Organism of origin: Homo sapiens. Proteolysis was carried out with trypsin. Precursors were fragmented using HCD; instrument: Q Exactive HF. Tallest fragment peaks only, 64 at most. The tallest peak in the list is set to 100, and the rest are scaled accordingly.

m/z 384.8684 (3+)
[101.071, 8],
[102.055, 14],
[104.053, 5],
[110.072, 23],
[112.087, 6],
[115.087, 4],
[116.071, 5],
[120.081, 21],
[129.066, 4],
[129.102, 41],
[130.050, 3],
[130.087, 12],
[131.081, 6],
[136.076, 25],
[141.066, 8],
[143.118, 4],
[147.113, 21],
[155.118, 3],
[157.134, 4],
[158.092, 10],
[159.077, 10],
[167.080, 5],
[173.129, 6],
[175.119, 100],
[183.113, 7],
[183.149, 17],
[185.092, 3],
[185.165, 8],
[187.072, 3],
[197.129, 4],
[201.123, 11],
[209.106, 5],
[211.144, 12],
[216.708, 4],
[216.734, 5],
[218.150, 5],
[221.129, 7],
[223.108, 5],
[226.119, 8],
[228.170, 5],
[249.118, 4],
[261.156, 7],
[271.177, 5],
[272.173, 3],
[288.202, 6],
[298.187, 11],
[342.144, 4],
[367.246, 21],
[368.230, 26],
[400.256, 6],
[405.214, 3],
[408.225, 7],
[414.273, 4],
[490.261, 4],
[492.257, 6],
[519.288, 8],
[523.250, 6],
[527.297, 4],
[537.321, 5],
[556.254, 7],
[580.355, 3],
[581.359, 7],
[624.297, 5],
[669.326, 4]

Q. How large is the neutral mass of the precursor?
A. With 1.00728 as the proton mass, (m/z − 1.00728) × 3 = 1151.583 Da.

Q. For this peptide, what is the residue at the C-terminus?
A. Lysine (K).

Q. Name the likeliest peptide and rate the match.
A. KVTAETDFNK [near certain, 99%]

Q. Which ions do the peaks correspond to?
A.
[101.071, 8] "?",
[102.055, 14] "immonium E",
[104.053, 5] "?",
[110.072, 23] "?",
[112.087, 6] "?",
[115.087, 4] "?",
[116.071, 5] "?",
[120.081, 21] "immonium F",
[129.066, 4] "?",
[129.102, 41] "y1-H2O",
[130.050, 3] "?",
[130.087, 12] "y1-NH3",
[131.081, 6] "y2^2+",
[136.076, 25] "?",
[141.066, 8] "?",
[143.118, 4] "?",
[147.113, 21] "y1",
[155.118, 3] "?",
[157.134, 4] "?",
[158.092, 10] "?",
[159.077, 10] "?",
[167.080, 5] "?",
[173.129, 6] "?",
[175.119, 100] "?",
[183.113, 7] "?",
[183.149, 17] "?",
[185.092, 3] "?",
[185.165, 8] "?",
[187.072, 3] "?",
[197.129, 4] "?",
[201.123, 11] "?",
[209.106, 5] "?",
[211.144, 12] "b2-NH3",
[216.708, 4] "?",
[216.734, 5] "?",
[218.150, 5] "?",
[221.129, 7] "?",
[223.108, 5] "?",
[226.119, 8] "?",
[228.170, 5] "b2",
[249.118, 4] "?",
[261.156, 7] "y2",
[271.177, 5] "?",
[272.173, 3] "?",
[288.202, 6] "?",
[298.187, 11] "?",
[342.144, 4] "?",
[367.246, 21] "?",
[368.230, 26] "?",
[400.256, 6] "b4",
[405.214, 3] "?",
[408.225, 7] "y3",
[414.273, 4] "?",
[490.261, 4] "?",
[492.257, 6] "?",
[519.288, 8] "?",
[523.250, 6] "y4",
[527.297, 4] "?",
[537.321, 5] "?",
[556.254, 7] "?",
[580.355, 3] "?",
[581.359, 7] "?",
[624.297, 5] "y5",
[669.326, 4] "?"

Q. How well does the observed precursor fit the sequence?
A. Taking 384.8680 as the calculated m/z, the error equals +1.0 ppm.

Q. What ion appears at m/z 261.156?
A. m/z 261.156 is labelled y2, which refers to the last 2 residues (NK), charge 1+.